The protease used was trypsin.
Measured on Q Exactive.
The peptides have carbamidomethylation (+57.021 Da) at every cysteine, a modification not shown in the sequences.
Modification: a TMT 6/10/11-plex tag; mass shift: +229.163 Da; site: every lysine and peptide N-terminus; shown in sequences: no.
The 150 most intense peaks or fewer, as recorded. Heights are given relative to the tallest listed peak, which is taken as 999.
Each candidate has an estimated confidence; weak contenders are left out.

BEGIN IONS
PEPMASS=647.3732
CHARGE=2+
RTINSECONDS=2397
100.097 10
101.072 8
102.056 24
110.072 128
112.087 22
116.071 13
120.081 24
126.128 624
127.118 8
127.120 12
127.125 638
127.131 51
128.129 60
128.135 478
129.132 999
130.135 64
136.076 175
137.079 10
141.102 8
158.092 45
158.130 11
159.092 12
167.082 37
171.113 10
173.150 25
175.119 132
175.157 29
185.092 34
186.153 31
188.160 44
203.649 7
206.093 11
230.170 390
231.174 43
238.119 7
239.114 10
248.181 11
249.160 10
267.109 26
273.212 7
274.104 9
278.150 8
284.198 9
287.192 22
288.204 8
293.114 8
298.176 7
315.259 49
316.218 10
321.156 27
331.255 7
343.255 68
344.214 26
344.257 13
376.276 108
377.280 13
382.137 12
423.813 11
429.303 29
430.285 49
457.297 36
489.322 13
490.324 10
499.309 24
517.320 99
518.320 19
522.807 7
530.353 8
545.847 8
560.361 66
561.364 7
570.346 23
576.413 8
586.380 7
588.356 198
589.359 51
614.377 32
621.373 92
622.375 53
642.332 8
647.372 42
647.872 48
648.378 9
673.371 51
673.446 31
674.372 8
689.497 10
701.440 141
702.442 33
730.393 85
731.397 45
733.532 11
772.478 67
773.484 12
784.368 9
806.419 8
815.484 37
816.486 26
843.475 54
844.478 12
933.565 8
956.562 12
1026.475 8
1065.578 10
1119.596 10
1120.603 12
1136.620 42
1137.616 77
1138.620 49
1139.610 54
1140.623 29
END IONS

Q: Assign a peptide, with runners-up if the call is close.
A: GGLTDGLLYR
Est. probability: 0.90

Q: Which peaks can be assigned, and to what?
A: 112.087 -> R-NH3 immonium, 126.128 -> reporter, 127.118 -> reporter, 127.120 -> reporter, 127.125 -> reporter, 127.131 -> reporter, 128.129 -> reporter, 128.135 -> reporter, 129.132 -> reporter, 130.135 -> reporter, 136.076 -> Y immonium, 137.079 -> Y immonium 13C, 158.092 -> y(1)-NH3, 175.119 -> y(1), 230.170 -> cleaved tag, 231.174 -> cleaved tag 13C, 274.104 -> int TDG, 284.198 -> int GLL, 287.192 -> b(1), 316.218 -> a(2), 321.156 -> y(2)-NH3, 344.214 -> b(2), 429.303 -> a(3), 457.297 -> b(3), 621.373 -> y(5), 622.375 -> y(5) 13C, 647.372 -> p^2, 647.872 -> p^2 13C, 648.378 -> p^2 13C2, 673.371 -> b(5), 674.372 -> b(5) 13C, 730.393 -> b(6), 731.397 -> b(6) 13C, 815.484 -> a(7), 816.486 -> a(7) 13C, 843.475 -> b(7), 844.478 -> b(7) 13C, 956.562 -> b(8)

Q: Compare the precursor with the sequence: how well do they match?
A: Computed m/z 647.3718, giving +2.1 ppm error.

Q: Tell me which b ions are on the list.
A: b1, b2, b3, b5, b6, b7 and b8.

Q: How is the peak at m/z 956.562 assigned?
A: That peak, m/z 956.562, is b(8): the first 8 residues (GGLTDGLL), charge 1+.

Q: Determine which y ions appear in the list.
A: y1 and y5.